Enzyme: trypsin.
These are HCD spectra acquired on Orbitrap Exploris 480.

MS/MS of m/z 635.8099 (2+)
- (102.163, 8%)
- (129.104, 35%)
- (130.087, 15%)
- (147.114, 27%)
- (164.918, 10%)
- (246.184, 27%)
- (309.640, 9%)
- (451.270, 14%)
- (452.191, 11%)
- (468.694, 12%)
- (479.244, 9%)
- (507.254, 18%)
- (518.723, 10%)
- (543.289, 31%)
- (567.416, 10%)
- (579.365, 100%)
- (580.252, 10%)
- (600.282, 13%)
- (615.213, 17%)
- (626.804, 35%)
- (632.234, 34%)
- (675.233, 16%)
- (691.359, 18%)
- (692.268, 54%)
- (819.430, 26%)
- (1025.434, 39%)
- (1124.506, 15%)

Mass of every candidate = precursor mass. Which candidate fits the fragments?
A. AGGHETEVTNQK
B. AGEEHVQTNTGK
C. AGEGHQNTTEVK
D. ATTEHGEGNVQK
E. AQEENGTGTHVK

C (AGEGHQNTTEVK). Matched b and y fragment ions: 5 for A, 4 for B, 10 for C, 3 for D and 5 for E.

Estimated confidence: 99%
Assigned peaks: {"129.10": "y1-H2O", "130.09": "y1-NH3", "147.11": "y1", "246.18": "y2", "452.19": "b5", "507.25": "y9^2+", "580.25": "b6", "600.28": "y11^2+", "626.80": "precursor-H2O^2+", "691.36": "y6", "819.43": "y7", "1025.43": "b10", "1124.51": "b11"}